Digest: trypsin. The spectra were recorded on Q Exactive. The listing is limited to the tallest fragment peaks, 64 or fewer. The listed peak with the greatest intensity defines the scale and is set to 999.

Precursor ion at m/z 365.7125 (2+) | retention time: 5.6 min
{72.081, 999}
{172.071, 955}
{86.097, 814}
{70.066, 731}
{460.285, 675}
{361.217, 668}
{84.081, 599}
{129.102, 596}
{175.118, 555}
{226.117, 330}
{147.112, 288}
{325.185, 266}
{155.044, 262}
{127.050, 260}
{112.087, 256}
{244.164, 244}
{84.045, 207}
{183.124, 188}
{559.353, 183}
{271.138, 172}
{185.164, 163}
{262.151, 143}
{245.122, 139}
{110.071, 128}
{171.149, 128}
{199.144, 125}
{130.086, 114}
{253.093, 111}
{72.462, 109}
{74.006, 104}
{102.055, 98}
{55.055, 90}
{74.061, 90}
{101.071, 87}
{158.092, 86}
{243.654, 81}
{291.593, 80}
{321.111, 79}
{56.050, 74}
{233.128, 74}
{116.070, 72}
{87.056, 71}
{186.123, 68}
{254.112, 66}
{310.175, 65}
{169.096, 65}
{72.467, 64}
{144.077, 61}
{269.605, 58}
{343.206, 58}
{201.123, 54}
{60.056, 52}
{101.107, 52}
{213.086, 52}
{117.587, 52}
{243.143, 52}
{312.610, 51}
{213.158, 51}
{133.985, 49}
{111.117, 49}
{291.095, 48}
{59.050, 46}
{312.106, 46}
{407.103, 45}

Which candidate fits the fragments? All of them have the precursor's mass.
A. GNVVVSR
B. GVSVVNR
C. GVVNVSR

Which one? A, GNVVVSR.

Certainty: 99%
Matched peaks:
- imm(V), 72.08
- b2, 172.07
- y4, 460.29
- y3, 361.22
- y1, 175.12
- b2-NH3, 155.04
- imm(R-NH3), 112.09
- y5, 559.35
- b3, 271.14
- y2, 262.15
- y2-NH3, 245.12
- y1-NH3, 158.09
- imm(N), 87.06
- b3-NH3, 254.11
- a2, 144.08
- y3-H2O, 343.21
- a3, 243.14